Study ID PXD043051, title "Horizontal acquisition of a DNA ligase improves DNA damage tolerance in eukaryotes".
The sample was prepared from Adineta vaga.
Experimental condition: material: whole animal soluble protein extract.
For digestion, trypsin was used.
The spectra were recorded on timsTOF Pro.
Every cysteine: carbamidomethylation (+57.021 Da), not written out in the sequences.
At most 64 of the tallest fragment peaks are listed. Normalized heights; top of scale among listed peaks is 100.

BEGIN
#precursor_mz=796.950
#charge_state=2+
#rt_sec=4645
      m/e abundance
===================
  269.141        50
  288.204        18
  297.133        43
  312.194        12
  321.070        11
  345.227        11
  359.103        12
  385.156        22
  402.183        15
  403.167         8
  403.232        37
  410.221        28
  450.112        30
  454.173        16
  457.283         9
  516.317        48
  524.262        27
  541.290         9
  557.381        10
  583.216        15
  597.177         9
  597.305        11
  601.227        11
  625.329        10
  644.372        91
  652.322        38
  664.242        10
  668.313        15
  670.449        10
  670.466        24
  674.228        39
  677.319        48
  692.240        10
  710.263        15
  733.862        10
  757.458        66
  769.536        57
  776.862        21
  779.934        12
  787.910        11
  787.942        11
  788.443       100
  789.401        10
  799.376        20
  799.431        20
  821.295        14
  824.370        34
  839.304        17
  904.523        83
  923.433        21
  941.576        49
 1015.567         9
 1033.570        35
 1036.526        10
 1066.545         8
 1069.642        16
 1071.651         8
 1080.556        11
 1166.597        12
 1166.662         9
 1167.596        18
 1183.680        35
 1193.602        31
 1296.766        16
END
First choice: no peptide assigned